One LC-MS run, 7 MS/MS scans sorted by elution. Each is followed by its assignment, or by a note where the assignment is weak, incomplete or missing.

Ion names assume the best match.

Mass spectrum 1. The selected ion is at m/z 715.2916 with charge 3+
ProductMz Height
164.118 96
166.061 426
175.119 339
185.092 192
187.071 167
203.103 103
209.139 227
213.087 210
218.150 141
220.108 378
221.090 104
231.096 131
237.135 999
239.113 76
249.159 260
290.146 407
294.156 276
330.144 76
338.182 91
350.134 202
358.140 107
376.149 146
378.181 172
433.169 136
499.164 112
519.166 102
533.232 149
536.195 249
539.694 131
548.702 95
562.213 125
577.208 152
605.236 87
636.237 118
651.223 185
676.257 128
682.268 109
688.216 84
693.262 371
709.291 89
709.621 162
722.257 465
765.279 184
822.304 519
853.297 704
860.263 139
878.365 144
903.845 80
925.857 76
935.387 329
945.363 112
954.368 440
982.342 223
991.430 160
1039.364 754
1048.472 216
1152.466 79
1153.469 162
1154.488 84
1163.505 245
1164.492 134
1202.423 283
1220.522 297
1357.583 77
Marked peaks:
  175.119 y1 +R
  290.146 y2 +D
  533.232 y4 +AD(+57.02)
  693.262 y5 +C(+57.02)
  822.304 y6 +E
  935.387 y7 +L
  1048.472 y8 +L
  1163.505 y9 +D
  1220.522 y10 +G
  1357.583 y11 +H
  903.845 y14^2 +EC(+57.02)C(+57.02)
  954.368 y15^2 +T
  682.268 y16^3 +H
  237.135 b2 +VH
  338.182 b3 +T
  548.702 b9^2
  945.363 y15-H2O^2
  539.694 b9-H2O^2
  209.139 a2
  709.291 precursor-H2O^3
  709.621 precursor-NH3^3
Candidates:
  VHTEC(+57.02)C(+57.02)HGDLLEC(+57.02)AD(+57.02)DR	0.70
  another sequence or form	0.30

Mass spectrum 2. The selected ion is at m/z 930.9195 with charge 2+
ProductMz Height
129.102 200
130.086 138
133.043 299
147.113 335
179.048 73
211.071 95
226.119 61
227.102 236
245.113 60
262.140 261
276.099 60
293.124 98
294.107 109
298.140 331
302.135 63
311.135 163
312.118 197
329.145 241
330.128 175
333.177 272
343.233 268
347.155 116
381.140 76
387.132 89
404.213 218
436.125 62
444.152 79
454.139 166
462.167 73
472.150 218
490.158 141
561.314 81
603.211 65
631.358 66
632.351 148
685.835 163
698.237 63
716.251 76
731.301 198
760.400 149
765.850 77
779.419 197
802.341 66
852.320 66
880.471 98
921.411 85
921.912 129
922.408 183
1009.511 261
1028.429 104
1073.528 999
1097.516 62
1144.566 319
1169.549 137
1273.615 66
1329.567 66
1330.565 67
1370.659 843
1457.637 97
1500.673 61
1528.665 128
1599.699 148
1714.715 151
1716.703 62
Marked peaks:
  147.113 y1 +K
  262.140 y2 +D
  333.177 y3 +A
  404.213 y4 +A
  561.314 b4
  632.351 b5 +A
  779.419 b6 +F
  880.471 b7 +T
  1009.511 b8 +E
  1169.549 b9 +C(+57.02)
  1329.567 b10 +C(+57.02)
  1457.637 b11 +Q
  1528.665 b12 +A
  1599.699 b13 +A
  1714.715 b14 +D
  129.102 y1-H2O
  130.086 y1-NH3
  245.113 y2-NH3
  1500.673 a12
  921.912 precursor-H2O^2
  922.408 precursor-NH3^2
  133.043 imm. C(cam)
  1330.565 b10 iso1
Candidates:
  RYK(+42.01)AAFTEC(+57.02)C(+57.02)QAADK	0.85
  another sequence or form	0.15
Modifications: acetylation on K3, carbamidomethylation on C9 and carbamidomethylation on C10
Calculated monoisotopic mass: 1859.8295 Da
Cleavages seen: 11 of 14

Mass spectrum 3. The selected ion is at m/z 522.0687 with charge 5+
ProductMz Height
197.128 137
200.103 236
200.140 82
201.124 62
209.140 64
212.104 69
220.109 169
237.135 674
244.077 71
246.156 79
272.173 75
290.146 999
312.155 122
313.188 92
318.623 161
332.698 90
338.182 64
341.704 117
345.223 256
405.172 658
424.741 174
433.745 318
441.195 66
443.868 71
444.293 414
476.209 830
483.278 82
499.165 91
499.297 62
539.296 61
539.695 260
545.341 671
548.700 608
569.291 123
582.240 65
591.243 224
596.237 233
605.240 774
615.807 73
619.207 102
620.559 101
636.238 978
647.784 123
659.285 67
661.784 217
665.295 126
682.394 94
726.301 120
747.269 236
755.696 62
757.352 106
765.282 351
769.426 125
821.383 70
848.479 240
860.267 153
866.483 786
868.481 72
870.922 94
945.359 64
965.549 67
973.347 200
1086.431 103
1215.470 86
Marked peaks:
  246.156 y2 +AR
  345.223 y3 +V
  444.293 y4 +V
  545.341 y5 +T
  682.394 y6 +H
  341.704 y6^2
  769.426 y7 +S
  866.483 y8 +P
  433.745 y8^2
  965.549 y9 +V
  483.278 y9^2
  569.291 b5
  665.295 b10^2
  443.868 b10^3
  757.352 b12^2 +LA
  821.383 b13^2 +Q
  870.922 b14^2 +V
  332.698 y6-H2O^2
  848.479 y8-H2O
  424.741 y8-H2O^2
  312.155 int. PVD
  313.188 int. LAQ
  338.182 int. HTV
  441.195 int. PVDE
Candidates:
  KPVDEYK(+57.02)DC(+57.02)HLAQVPSHTVVAR	0.30
  KPVDEYKDC(+57.02)H(+57.02)LAQVPSHTVVAR	0.30
  KPVDEYKD(+57.02)C(+57.02)HLAQVPSHTVVAR	0.10
  another sequence or form	0.30
The fragments leave the site open.

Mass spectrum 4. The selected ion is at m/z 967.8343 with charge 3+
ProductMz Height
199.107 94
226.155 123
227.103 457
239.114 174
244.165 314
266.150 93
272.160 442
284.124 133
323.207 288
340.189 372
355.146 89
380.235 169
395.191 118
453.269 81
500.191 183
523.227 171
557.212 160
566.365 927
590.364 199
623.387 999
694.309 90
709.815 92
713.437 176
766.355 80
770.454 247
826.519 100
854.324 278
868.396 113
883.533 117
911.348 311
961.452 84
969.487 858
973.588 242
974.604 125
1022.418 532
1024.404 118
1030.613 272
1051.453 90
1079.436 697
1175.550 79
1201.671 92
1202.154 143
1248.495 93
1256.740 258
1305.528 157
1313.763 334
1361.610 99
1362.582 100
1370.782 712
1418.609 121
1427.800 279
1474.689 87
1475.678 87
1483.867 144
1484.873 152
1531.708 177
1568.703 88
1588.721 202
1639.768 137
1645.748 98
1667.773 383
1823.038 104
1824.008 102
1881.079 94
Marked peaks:
  244.165 y2 +PK
  566.365 y5 +PPK
  713.437 y6 +F
  826.519 y7 +L
  973.588 y8 +F
  1256.740 y11 +PSV
  1313.763 y12 +G
  1370.782 y13 +G
  1483.867 y14 +L
  239.114 b2 +TH
  500.191 b4 +TC(+57.02)
  854.324 b7 +PPC(+57.02)
  1022.418 b9 +PA
  1305.528 b11 +PE(+57.02)
  1418.609 b12 +L
  709.815 b12^2
  1531.708 b13 +L
  766.355 b13^2
  1588.721 b14 +G
  1645.748 b15 +G
  226.155 y2-H2O
  266.150 int. PAP
  323.207 int. PPK
  355.146 int. C(+57.02)PP
  1484.873 y14 iso1
Candidates:
  THTC(+57.02)PPC(+57.02)PAPE(+57.02)LLGGPSVFLFPPKPK	0.60
  another sequence or form	0.40

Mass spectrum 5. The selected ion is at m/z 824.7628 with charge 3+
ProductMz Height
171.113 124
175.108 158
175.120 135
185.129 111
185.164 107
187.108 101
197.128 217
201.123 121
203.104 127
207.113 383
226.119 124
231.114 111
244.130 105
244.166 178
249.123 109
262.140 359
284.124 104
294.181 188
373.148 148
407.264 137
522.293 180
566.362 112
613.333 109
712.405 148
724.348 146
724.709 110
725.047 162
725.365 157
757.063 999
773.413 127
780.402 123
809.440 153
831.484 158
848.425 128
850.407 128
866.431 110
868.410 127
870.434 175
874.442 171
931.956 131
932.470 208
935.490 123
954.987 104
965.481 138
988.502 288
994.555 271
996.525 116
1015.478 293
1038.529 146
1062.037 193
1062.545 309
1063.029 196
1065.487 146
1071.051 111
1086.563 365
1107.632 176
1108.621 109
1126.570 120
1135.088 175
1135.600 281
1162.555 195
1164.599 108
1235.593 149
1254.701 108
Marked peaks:
  262.140 y2 +DK
  1108.621 y9
  932.470 y16^2
  1038.529 y18^2 +VL
  725.047 y19^3 +P
  1135.600 y20^2 +P
  203.104 b2 +TT
  244.130 y2-H2O
  866.431 y15-NH3^2
  1126.570 y20-H2O^2
  175.108 a2
Candidates:
  TTPPVLDSDGSFFLYSR(+14.02)LTVDK	0.10
  TTPPVLD(+14.02)SDGSFFLYSRLTVDK	0.10
  TTPPVLDSD(+14.02)GSFFLYSRLTVDK	0.10
  another sequence or form	0.70
The fragments leave the site open.

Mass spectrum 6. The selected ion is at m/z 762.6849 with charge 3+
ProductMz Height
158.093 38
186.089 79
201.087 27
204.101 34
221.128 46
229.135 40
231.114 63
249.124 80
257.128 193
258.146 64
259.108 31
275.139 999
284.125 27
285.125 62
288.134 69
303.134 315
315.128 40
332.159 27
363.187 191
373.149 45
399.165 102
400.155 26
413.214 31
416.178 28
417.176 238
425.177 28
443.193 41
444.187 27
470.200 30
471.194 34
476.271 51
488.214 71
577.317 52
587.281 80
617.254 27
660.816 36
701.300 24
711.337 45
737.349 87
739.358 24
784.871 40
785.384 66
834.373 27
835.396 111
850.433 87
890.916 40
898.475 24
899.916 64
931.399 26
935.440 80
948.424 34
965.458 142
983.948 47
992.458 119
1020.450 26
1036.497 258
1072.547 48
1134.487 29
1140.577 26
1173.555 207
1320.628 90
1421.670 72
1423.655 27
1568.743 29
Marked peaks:
  363.187 y3 +SEK
  476.271 y4 +L
  577.317 y5 +T
  737.349 y6 +C(+57.02)
  850.433 y7 +I
  965.458 y8 +D
  1036.497 y9 +A
  1173.555 y10 +H
  587.281 y10^2
  1320.628 y11 +F
  660.816 y11^2
  1421.670 y12 +T
  711.337 y12^2
  1568.743 y13 +F
  784.871 y13^2
  835.396 y14^2 +T
  899.916 y15^2 +E
  935.440 y16^2 +A
  992.458 y17^2 +N
  303.134 b2 +(+26.02)-EF
  417.176 b3 +N
  488.214 b4 +A
  617.254 b5 +E
  258.146 y2-H2O
  890.916 y15-H2O^2
  983.948 y17-NH3^2
  285.125 b2-H2O
  399.165 b3-H2O
  470.200 b4-H2O
  275.139 a2
  158.093 int. NA-CO
  186.089 int. NA
  201.087 int. AE
  221.128 int. TF-CO
  231.114 int. TF-H2O
  249.124 int. TF
  315.128 int. NAE
  416.178 int. NAET
Candidates:
  (+26.02)-EFNAETFTFHADIC(+57.02)TLSEK	0.75
  another sequence or form	0.25

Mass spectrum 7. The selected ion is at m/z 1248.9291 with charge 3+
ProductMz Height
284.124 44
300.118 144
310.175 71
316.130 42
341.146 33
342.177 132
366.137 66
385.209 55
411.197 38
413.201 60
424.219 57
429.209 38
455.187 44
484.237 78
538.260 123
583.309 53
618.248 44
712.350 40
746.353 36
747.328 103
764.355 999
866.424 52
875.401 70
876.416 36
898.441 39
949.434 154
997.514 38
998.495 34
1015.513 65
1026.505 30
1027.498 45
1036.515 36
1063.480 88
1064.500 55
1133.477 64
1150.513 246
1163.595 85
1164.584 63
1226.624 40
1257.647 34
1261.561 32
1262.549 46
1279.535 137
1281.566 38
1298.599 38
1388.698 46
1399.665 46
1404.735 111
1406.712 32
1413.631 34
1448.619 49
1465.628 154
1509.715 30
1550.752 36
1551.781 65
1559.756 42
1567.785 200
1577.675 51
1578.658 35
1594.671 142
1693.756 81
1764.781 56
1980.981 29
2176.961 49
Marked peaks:
  310.175 y2 +YK
  424.219 y3 +N
  538.260 y4 +N
  764.355 y6 +PE
  949.434 y8 +GQ
  1063.480 y9 +N
  1150.513 y10 +S
  1465.628 y12 +WE
  1594.671 y13 +E
  1693.756 y14 +V
  1764.781 y15 +A
  2176.961 y19
  342.177 b3 +NQV
  429.209 b4 +S
  1015.513 b9
  1980.981 b17
  1026.505 b18^2 +A
  746.353 y6-H2O
  747.328 y6-NH3
  1133.477 y10-NH3
  411.197 b4-H2O
  898.441 b8-H2O
  997.514 b9-H2O
  998.495 b9-NH3
  1388.698 b12-NH3
  1550.752 b13-H2O
  300.118 int. PSD
  316.130 int. EW
  341.146 int. PEN
  413.201 int. PSDI
  455.187 int. PENN
  484.237 int. PSDIA
  583.309 int. PSDIAV
  618.248 int. PENNY
Candidates:
  NQVSLTC(+57.02)LVK(+58.01)GFYPSDIAVEWESNGQPENNYK	0.40
  another sequence or form	0.60

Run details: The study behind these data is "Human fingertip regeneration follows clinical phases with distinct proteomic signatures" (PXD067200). The sample was sourced from Homo sapiens. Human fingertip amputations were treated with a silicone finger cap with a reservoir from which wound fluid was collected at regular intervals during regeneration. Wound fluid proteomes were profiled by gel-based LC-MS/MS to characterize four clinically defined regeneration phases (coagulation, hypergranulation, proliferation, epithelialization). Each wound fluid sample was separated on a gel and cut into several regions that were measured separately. The sample: material: wound fluid; clinical group: fingertip amputation wound; treatment: silicone finger cap. enzyme=trypsin. The instrument in this experiment was Q Exactive HF.